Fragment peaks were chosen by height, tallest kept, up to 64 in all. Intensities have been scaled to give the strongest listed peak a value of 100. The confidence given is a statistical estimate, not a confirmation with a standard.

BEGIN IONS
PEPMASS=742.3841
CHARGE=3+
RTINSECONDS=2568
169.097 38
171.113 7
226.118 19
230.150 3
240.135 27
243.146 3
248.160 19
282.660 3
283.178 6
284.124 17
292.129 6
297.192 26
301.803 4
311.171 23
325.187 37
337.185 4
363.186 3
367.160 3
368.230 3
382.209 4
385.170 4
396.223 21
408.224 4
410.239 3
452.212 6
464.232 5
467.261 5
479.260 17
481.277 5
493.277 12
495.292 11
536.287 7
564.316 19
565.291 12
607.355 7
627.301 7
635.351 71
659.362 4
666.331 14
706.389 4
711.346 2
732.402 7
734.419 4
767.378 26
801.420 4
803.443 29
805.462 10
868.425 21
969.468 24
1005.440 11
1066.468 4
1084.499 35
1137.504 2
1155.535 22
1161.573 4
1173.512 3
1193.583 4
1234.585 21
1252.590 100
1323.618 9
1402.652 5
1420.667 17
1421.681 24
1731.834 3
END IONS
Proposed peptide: AVPAGVPAAAPAPADTTTTTTDTK
Match confidence: very strong, 99%
Formula: C95H157N25O36
Calculated monoisotopic mass: 2224.1223 Da
Error: +3.7 ppm
Bond coverage: 16 of 23
Protein: FAD/NAD(P)-binding domain-containing protein (SMACR_08620, A0A8S8ZHC3)
Position in protein: 18-41
Protein's organism: Sordaria macrospora
Order not fixed by the main ion series: A1-V2, P3-G5, P7-A9, T23-K24
What each peak is:
  169.10 internal PA
  171.11 b2
  226.12 internal PAG
  230.15 y2-18
  240.14 internal PAA
  248.16 y2
  284.12 internal PAD
  311.17 internal PAAA
  325.19 internal VPAG
  337.19 internal APAP
  363.19 y3
  368.23 a5
  385.17 internal PADT
  396.22 b5
  408.22 internal PAAAP
  452.21 internal PAPAD
  464.23 y4
  479.26 internal PAAAPA
  493.28 internal PAGVPA
  495.29 b6
  666.33 y6
  734.42 b9
  767.38 y7
  805.46 b10
  868.43 y8
  969.47 y9
  1084.50 y10
  1155.54 y11
  1234.59 y12-18
  1252.59 y12
  1323.62 y13
  1420.67 y14
  1421.68 y14 isotope

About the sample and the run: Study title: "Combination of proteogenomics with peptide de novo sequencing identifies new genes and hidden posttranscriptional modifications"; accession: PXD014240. Sample: Sordaria macrospora. Digestion: trypsin.